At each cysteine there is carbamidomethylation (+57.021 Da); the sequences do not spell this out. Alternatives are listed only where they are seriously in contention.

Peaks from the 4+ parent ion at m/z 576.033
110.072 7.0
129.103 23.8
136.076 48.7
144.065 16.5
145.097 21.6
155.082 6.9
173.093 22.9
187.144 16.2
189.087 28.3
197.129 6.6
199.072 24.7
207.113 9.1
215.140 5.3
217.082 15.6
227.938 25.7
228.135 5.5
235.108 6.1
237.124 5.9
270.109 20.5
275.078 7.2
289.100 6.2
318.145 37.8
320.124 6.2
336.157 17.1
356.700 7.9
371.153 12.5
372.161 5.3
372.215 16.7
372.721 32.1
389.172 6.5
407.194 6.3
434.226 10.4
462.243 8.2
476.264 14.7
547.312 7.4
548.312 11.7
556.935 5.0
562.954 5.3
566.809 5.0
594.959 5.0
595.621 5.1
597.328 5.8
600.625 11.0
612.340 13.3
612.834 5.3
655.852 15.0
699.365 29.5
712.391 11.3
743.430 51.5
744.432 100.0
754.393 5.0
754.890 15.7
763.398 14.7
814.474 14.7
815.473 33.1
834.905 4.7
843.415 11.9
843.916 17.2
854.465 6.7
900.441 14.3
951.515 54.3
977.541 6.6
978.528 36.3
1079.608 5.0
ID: DTATLNCQSSGSKPAAHLTWR
Probability correct: 0.99
Lower-ranked matches: none
Explained intensity: 36%
Backbone bonds with an ion: 13 of 20
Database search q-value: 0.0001
Taxon: Heterocephalus glaber
Measured neutral mass: 2300.103 Da
Matched peaks:
- 110.072: imm(H)
- 189.087: a2
- 199.072: b2-H2O
- 217.082: b2
- 270.109: b3-H2O
- 356.700: y5++
- 371.153: b4-H2O
- 389.172: b4
- 462.243: y3
- 476.264: y8++
- 600.625: y16+++
- 612.340: y11++
- 655.852: y12++
- 699.365: y13++
- 712.391: y5
- 754.393: y14-H2O++
- 754.890: y14-NH3++
- 763.398: y14++
- 834.905: y15-NH3++
- 843.415: y15++
- 843.916: y15++ isotope
- 854.465: y7
- 900.441: y16++
- 951.515: y8
- 1079.608: y9

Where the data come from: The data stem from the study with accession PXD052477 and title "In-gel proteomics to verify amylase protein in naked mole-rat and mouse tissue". Species listed for the study: Mus musculus and Heterocephalus glaber. Conditions of this sample: extract: in-gel tryptic digest. The peptides result from digestion with trypsin. The measurements used Orbitrap Exploris 480 as the mass spectrometer and HCD for fragmentation.